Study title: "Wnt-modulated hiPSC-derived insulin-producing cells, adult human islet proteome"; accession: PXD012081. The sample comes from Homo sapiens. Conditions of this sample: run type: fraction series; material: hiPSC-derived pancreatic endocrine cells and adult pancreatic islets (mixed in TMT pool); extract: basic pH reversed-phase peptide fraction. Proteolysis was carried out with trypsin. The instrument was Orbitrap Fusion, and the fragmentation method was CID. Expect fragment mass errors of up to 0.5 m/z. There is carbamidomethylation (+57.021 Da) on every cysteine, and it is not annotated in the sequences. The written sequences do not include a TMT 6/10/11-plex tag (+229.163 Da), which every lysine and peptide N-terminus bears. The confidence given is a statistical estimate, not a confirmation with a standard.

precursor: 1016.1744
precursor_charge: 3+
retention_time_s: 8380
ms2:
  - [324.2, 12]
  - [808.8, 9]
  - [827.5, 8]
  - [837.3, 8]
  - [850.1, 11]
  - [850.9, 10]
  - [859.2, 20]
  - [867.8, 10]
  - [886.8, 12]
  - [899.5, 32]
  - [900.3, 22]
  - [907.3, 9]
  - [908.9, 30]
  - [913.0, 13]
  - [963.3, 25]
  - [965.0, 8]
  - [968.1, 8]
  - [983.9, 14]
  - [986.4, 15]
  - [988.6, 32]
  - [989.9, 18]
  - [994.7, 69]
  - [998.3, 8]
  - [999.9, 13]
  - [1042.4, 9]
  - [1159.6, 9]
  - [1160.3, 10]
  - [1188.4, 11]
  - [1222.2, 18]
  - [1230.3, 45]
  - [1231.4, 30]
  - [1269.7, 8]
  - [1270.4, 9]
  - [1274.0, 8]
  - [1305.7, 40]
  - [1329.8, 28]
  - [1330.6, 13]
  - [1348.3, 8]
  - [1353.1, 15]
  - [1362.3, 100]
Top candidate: TTGIVM[+15.9949]DSGDGVTHTVPIYEGYALPHA
Certainty: good, 90%
Modifications: oxidation on M6
Calculated mass: 3045.4956 Da
Bond coverage: 10 of 26
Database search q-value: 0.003
Measured neutral mass: 3045.501 Da
Termini: one end was not made by the enzyme
Stretches of unproven order: T1-D7, S8-D10, G11-H14, P17-E20, Y22-A23, P25-H26
Fragment matches:
y3 324.2
y11 1230.3
y17++ 913.0
y20++ 1042.4
b7 963.3
b10 1222.2
b14++ 808.8
b15++ 859.2
b16++ 908.9
b20++ 1160.3
b21++ 1188.4
b23++ 1305.7
b24++ 1362.3
b26+++ 986.4
y19-H2O++ 989.9
b24-H2O++ 1353.1
b22++ or y24-H2O++ 1270.4
y11 iso1 1231.4